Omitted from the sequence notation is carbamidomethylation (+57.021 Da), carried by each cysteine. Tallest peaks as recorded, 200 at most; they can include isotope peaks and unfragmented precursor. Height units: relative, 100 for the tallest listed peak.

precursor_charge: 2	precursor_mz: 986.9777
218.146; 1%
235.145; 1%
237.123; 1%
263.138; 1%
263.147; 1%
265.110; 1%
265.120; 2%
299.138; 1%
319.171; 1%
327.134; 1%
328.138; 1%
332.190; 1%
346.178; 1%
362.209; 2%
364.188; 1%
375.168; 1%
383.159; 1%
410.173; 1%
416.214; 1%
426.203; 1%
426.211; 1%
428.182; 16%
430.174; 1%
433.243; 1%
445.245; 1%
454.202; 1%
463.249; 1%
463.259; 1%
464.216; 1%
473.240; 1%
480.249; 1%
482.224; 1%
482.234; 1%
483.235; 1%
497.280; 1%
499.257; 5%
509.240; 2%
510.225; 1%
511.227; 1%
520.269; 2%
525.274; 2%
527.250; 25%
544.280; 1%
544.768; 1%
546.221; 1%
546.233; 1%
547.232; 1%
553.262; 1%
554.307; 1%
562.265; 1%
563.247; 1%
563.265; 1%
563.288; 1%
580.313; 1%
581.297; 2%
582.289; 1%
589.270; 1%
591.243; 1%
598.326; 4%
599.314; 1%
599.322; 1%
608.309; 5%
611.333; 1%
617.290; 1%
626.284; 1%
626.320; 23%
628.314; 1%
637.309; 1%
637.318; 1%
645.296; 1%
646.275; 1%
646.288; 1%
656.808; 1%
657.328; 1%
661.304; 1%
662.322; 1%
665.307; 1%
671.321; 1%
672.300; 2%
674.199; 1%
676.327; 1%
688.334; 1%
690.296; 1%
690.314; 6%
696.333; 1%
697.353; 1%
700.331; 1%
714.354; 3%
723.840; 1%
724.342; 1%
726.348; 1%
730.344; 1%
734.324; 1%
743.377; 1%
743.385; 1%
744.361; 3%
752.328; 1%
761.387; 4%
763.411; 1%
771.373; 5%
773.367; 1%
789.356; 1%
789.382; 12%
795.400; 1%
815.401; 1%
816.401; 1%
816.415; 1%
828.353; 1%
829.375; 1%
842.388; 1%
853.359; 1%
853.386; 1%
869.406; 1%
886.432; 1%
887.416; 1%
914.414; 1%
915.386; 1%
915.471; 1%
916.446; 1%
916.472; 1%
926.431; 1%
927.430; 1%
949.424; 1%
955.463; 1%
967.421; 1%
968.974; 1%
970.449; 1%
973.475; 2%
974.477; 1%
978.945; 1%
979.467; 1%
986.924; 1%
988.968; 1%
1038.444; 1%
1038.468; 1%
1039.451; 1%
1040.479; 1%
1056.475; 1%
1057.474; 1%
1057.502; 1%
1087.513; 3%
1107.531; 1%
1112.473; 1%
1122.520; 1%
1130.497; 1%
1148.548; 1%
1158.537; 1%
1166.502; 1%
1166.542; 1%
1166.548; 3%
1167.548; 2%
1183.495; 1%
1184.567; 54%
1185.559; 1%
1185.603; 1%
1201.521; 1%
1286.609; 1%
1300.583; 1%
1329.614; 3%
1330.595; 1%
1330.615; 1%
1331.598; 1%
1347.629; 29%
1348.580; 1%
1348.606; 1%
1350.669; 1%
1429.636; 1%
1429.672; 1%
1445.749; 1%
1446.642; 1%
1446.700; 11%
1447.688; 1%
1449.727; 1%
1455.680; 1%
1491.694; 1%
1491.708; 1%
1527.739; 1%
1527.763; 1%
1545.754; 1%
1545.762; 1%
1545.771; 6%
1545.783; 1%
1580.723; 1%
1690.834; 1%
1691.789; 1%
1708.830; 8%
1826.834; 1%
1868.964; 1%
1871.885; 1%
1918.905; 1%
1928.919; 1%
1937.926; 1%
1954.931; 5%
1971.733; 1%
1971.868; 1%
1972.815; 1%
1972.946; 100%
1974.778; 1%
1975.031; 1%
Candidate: TYYVVYPNGTTGHSTNAK
Match probability: 0.99
Alternatives: none close
Modified residues: none
Molecular formula: C88H129N23O29
Error: +4.1 ppm
Bond coverage: 16 of 17
Species: Chryseobacterium nematophagum
Residues whose order the peaks leave open: N16-A17
Annotated peaks: y3 (332.190), y4 (433.243), y5 (520.269), y6 (657.328), y7 (714.354), y8 (815.401), y9 (916.446), y10 (973.475), y11 (1087.513), y12 (1184.567), y13 (1347.629), y14 (1446.700), y15 (1545.771), y16 (1708.830), y17 (1871.885), b2 (265.120), b3 (428.182), b4 (527.250), b5 (626.320), b6 (789.382), b7 (886.432), b9 (1057.502), b10 (1158.537), b17 (1826.834), y4-NH3 (416.214), y10-H2O (955.463), y12-H2O (1166.548), y13-H2O (1329.614), y13-NH3 (1330.595), y13-H2O²⁺ (665.307), y14-NH3 (1429.672), y15-H2O (1527.763), y16-H2O (1690.834), y16-NH3 (1691.789), b3-H2O (410.173), b4-H2O (509.240), b5-H2O (608.309), b6-H2O (771.373), b9-NH3 (1040.479), a2 (237.123), a4 (499.257), a5 (598.326), a6 (761.387), precursor (1972.946), internal YV-CO (235.145), internal YV (263.138), internal YY-CO (299.138), internal YY (327.134), internal YVV (362.209), internal YPN (375.168), internal YYV (426.203), internal YYVV (525.274), internal YY isotope (328.138), y8 isotope (816.401), y10 isotope (974.477), y12-H2O isotope (1167.548), y13-H2O isotope (1330.615), y13-NH3 isotope (1331.598)

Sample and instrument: The specimen is from Chryseobacterium nematophagum. The proteins were cleaved with trypsin. The data come from timsTOF HT.